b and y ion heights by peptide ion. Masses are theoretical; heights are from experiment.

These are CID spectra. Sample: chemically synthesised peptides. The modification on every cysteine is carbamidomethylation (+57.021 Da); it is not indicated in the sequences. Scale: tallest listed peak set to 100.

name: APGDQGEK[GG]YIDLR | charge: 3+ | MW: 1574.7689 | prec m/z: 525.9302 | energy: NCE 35
{169.10, 4} <b2>
{175.12, 5} <y1>
{226.12, 1} <b3>
{288.20, 100} <y2>
{340.19, 4} <y5^2>
{341.15, 16} <b4>
{403.23, 35} <y3>
{449.21, 16} <b8^2>
{461.26, 30} <y6^2>
{469.20, 15} <b5>
{516.31, 75} <y4>
{530.74, 3} <b9^2>
{554.29, 6} <y8^2>
{587.28, 16} <b10^2>
{618.32, 9} <y9^2>
{644.79, 56} <b11^2>
{655.27, 23} <b7>
{675.84, 5} <y10^2>
{679.38, 53} <y5>
{701.34, 4} <b12^2>
{704.35, 54} <y11^2>
{752.87, 13} <y12^2>
{897.41, 4} <b8>
{921.52, 3} <y6>
{1060.47, 1} <b9>

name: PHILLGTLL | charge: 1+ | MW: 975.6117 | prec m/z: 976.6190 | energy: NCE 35
{346.23, 1} <y3>
{348.20, 6} <b3>
{461.29, 10} <b4>
{574.37, 19} <b5>
{629.42, 3} <y6>
{631.39, 9} <b6>
{732.44, 30} <b7>
{845.52, 100} <b8>

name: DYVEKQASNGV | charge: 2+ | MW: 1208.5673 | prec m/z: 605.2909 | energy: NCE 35
{175.11, 3} <y2>
{279.10, 58} <b2>
{289.15, 10} <y3>
{376.18, 27} <y4>
{378.17, 41} <b3>
{447.22, 14} <y5>
{461.22, 2} <b8^2>
{466.25, 45} <y9^2>
{507.21, 34} <b4>
{518.24, 19} <b9^2>
{546.75, 39} <b10^2>
{547.78, 30} <y10^2>
{575.28, 13} <y6>
{635.30, 8} <b5>
{703.37, 47} <y7>
{763.36, 21} <b6>
{832.42, 78} <y8>
{834.40, 100} <b7>
{921.43, 36} <b8>
{931.48, 52} <y9>
{1035.47, 20} <b9>
{1092.50, 7} <b10>

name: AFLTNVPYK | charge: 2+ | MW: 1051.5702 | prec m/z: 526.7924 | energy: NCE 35
{219.11, 44} <b2>
{310.18, 3} <y2>
{332.20, 17} <b3>
{407.23, 56} <y3>
{417.74, 31} <y7^2>
{433.24, 10} <b4>
{491.27, 6} <y8^2>
{506.30, 13} <y4>
{547.29, 5} <b5>
{620.34, 19} <y5>
{646.36, 28} <b6>
{721.39, 67} <y6>
{743.41, 2} <b7>
{834.47, 100} <y7>
{906.47, 2} <b8>

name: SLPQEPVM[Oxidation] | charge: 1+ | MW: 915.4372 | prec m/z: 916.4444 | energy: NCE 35
{362.17, 21} <y3>
{491.22, 5} <y4>
{555.28, 4} <b5>
{652.33, 4} <b6>
{716.33, 100} <y6>
{751.40, 6} <b7>

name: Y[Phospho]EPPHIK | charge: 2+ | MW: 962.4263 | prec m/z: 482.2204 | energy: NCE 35
{296.18, 3} <y5^2>
{373.08, 54} <b2>
{397.26, 1} <y3>
{494.31, 3} <y4>
{591.36, 100} <y5>
{704.24, 1} <b5>
{817.33, 2} <b6>

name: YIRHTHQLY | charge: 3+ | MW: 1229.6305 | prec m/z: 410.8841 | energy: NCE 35
{182.08, 33} <y1>
{285.66, 2} <b4^2>
{295.17, 5} <y2>
{399.70, 8} <y6^2>
{404.71, 23} <b6^2>
{468.74, 61} <b7^2>
{477.75, 4} <y7^2>
{525.29, 100} <b8^2>
{534.29, 7} <y8^2>

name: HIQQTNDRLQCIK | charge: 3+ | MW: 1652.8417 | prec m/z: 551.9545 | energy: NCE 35
{251.15, 17} <b2>
{409.24, 9} <y6^2>
{420.23, 3} <y3>
{466.75, 1} <y7^2>
{497.25, 2} <b8^2>
{507.27, 2} <b4>
{523.77, 2} <y8^2>
{574.30, 3} <y9^2>
{617.82, 10} <b10^2>
{638.33, 7} <y10^2>
{661.37, 2} <y5>
{697.83, 25} <b11^2>
{702.36, 100} <y11^2>
{754.38, 13} <b12^2>
{758.90, 61} <y12^2>
{817.47, 3} <y6>
{837.38, 3} <b7>

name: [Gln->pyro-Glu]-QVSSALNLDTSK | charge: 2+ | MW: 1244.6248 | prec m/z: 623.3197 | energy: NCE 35
{234.14, 9} <y2>
{298.14, 6} <b3>
{335.19, 14} <y3>
{339.18, 2} <y6^2>
{385.17, 6} <b4>
{395.72, 4} <y7^2>
{431.24, 1} <y8^2>
{450.22, 47} <y4>
{456.21, 40} <b5>
{474.75, 9} <y9^2>
{518.27, 59} <y10^2>
{563.30, 39} <y5>
{567.80, 7} <y11^2>
{569.29, 70} <b6>
{677.35, 100} <y6>
{683.34, 18} <b7>
{790.43, 67} <y7>
{796.42, 42} <b8>
{861.47, 20} <y8>
{911.45, 7} <b9>
{948.50, 6} <y9>
{1012.49, 11} <b10>
{1035.53, 2} <y10>
{1099.53, 19} <b11>

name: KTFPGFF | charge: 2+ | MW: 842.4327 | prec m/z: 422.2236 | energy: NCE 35
{166.09, 47} <y1>
{230.15, 9} <b2>
{313.15, 6} <y2>
{339.68, 7} <b6^2>
{370.18, 7} <y3>
{377.22, 51} <b3>
{467.23, 65} <y4>
{474.27, 4} <b4>
{531.29, 11} <b5>
{614.30, 13} <y5>
{678.36, 100} <b6>

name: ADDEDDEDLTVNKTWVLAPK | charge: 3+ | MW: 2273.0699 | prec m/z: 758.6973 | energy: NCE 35
{244.17, 2} <y2>
{302.10, 4} <b3>
{315.20, 1} <y3>
{431.14, 4} <b4>
{527.36, 4} <y5>
{528.81, 5} <y9^2>
{546.17, 3} <b5>
{578.35, 5} <y10^2>
{628.87, 6} <y11^2>
{661.19, 4} <b6>
{685.41, 9} <y12^2>
{713.43, 6} <y6>
{730.80, 11} <b13^2>
{742.93, 7} <y13^2>
{790.24, 3} <b7>
{807.45, 16} <y14^2>
{814.48, 8} <y7>
{864.96, 29} <y15^2>
{905.26, 2} <b8>
{922.48, 88} <y16^2>
{923.90, 15} <b16^2>
{980.44, 1} <b17^2>
{987.00, 32} <y17^2>
{1015.96, 3} <b18^2>
{1018.35, 2} <b9>
{1044.51, 100} <y18^2>
{1056.62, 2} <y9>
{1102.02, 16} <y19^2>

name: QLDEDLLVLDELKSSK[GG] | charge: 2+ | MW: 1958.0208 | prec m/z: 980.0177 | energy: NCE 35
{348.19, 7} <y2>
{357.18, 2} <b3>
{435.22, 21} <y3>
{486.22, 4} <b4>
{517.28, 1} <y8^2>
{563.31, 30} <y4>
{566.81, 3} <y9^2>
{601.25, 6} <b5>
{623.36, 3} <y10^2>
{676.40, 18} <y5>
{679.90, 9} <y11^2>
{714.33, 7} <b6>
{737.41, 9} <y12^2>
{801.93, 10} <y13^2>
{805.44, 31} <y6>
{806.43, 9} <b14^2>
{827.41, 12} <b7>
{849.94, 6} <b15^2>
{859.45, 11} <y14^2>
{915.99, 11} <y15^2>
{920.47, 57} <y7>
{926.48, 25} <b8>
{1033.55, 100} <y8>
{1039.57, 6} <b9>
{1132.62, 53} <y9>
{1154.59, 9} <b10>
{1245.70, 24} <y10>
{1283.64, 9} <b11>
{1358.79, 12} <y11>
{1396.72, 13} <b12>
{1473.82, 4} <y12>
{1524.82, 6} <b13>
{1602.86, 9} <y13>
{1611.85, 3} <b14>
{1698.88, 5} <b15>
{1717.89, 4} <y14>

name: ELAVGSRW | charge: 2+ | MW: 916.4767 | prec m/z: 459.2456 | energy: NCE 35
{205.10, 16} <y1>
{243.13, 5} <b2>
{302.66, 3} <y5^2>
{314.17, 6} <b3>
{338.18, 5} <y6^2>
{357.20, 3} <b7^2>
{361.20, 5} <y2>
{394.72, 2} <y7^2>
{413.24, 14} <b4>
{448.23, 11} <y3>
{470.26, 2} <b5>
{505.25, 100} <y4>
{557.29, 1} <b6>
{604.32, 16} <y5>
{675.36, 15} <y6>
{713.39, 18} <b7>
{788.44, 1} <y7>